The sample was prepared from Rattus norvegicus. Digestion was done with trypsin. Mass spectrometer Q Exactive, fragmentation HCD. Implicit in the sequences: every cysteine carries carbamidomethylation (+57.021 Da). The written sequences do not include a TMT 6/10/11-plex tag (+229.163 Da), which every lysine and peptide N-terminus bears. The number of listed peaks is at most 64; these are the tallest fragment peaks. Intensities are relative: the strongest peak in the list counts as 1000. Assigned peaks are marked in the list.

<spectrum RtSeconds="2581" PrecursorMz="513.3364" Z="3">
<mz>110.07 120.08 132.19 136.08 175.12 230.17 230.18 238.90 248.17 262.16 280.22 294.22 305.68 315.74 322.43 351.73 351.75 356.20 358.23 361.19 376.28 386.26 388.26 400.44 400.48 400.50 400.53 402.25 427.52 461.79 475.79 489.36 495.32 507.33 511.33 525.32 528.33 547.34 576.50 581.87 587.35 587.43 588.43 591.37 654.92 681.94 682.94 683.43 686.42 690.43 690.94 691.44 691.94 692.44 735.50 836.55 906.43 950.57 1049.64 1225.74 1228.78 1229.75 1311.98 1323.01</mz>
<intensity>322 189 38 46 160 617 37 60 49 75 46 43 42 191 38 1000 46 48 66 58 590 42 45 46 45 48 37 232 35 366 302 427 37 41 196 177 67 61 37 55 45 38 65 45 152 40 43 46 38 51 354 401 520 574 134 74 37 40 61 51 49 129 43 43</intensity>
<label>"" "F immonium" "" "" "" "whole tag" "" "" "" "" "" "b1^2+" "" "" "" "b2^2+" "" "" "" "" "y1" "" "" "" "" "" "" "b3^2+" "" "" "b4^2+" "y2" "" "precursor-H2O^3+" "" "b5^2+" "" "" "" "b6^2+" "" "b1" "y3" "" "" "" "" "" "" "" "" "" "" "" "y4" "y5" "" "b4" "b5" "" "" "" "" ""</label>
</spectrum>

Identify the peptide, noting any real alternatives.
KDTFVLK (confidence 0.99)

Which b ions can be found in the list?
b1, b2, b3, b4, b5 and b6.

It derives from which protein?
Rho GDP dissociation inhibitor beta (Arhgdib, A0A8I5ZXI2), residues 138 to 144.

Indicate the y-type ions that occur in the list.
y1, y2, y3, y4 and y5.